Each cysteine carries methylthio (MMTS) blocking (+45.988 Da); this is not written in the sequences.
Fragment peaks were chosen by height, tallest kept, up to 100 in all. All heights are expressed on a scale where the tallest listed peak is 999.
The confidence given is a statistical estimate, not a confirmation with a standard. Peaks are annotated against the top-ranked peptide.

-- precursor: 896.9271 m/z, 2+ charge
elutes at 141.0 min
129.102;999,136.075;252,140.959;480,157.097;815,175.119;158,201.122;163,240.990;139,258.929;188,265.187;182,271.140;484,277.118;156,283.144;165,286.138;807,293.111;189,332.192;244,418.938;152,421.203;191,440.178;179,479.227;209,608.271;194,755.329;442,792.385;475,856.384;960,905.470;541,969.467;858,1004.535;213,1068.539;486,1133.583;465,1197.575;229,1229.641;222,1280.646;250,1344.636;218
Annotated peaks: y3 at 332.192; y4 at 479.227; y5 at 608.271; y7 at 856.384; y8 at 969.467; y9 at 1068.539; y10 at 1197.575; y11 at 1344.636; b2 at 157.097; b3 at 286.138; y7-CH4SO at 792.385; y8-CH4SO at 905.470; y9-CH4SO at 1004.535; y10-CH4SO at 1133.583; y11-CH4SO at 1280.646; a2 at 129.102; int. FE at 277.118; int. EY at 293.111; int. EYF at 440.178; immonium Y at 136.075
Possible sequences:
1. GVEYFEVITFEM[Oxidation]GQK (very high)
Cleavages seen: 10 of 14 | Observed mass: 1791.840 Da

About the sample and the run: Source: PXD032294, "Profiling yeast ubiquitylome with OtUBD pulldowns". The sample was prepared from Saccharomyces cerevisiae. Protein cleavage by trypsin. The data come from Q Exactive.